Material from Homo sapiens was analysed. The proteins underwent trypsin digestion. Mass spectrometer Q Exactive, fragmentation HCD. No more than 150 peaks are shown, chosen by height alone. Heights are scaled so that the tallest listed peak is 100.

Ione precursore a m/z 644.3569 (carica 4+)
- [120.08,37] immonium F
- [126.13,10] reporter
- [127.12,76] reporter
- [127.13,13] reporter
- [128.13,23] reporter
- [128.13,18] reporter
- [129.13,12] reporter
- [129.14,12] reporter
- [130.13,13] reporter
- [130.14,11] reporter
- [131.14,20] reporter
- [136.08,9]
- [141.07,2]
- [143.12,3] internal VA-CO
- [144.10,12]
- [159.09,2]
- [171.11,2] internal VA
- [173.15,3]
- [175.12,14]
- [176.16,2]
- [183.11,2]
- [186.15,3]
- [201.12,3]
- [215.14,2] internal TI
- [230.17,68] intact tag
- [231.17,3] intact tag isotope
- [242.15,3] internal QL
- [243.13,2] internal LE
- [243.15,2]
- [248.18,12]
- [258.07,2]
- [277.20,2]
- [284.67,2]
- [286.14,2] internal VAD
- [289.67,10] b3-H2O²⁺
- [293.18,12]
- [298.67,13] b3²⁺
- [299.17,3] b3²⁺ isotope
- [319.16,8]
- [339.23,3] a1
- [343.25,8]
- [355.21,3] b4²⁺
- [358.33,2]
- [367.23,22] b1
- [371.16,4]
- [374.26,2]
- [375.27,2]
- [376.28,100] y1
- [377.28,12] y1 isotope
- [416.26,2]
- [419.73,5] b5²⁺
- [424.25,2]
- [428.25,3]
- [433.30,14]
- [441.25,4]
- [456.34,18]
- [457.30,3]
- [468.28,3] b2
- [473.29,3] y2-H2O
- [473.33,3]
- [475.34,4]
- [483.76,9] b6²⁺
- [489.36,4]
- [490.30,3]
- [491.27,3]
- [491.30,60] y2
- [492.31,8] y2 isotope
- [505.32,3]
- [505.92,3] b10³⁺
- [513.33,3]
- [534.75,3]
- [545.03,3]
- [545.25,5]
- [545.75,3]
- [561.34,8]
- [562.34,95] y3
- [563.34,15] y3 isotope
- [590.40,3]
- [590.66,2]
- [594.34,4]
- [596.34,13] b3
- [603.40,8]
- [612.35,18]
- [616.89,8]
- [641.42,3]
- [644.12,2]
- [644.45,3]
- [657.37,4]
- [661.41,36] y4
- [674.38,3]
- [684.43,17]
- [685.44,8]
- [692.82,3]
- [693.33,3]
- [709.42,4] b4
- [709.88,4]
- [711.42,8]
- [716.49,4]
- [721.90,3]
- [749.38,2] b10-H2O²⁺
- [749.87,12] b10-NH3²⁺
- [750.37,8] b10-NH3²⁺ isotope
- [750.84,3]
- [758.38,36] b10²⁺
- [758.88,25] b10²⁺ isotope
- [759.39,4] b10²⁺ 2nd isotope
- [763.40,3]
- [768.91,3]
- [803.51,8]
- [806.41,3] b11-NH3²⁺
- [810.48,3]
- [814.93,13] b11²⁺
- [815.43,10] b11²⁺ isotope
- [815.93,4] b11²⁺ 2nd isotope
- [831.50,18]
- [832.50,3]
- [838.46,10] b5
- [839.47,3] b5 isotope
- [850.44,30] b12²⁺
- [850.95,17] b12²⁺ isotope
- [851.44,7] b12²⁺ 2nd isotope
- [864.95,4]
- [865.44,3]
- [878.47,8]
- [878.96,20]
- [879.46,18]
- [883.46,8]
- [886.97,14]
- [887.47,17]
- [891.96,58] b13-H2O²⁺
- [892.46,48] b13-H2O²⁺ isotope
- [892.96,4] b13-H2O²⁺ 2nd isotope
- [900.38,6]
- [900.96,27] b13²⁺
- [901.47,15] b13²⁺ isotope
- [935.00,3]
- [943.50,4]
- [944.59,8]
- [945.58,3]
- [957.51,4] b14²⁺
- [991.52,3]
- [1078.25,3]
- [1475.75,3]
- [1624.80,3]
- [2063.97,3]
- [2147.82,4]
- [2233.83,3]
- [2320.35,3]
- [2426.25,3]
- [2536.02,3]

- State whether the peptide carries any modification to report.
  Yes, the following: a TMT 6/10/11-plex tag on the N-terminus and a TMT 6/10/11-plex tag on K18.

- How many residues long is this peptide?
  18 amino acid residues.

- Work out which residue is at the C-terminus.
  Lysine [K].

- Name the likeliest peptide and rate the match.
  {"[TMT6plex]-HTQLEQMFRDIATIVADK[TMT6plex]": "secure, 99%"}

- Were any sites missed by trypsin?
  Total missed: 1 (after R9).

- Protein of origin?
  Ribosome maturation protein SBDS (SBDS, Q9Y3A5), residues 101 to 118.

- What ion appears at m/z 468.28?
  The peak at m/z 468.28 belongs to b2, i.e. the first 2 residues (HT), charge 1+.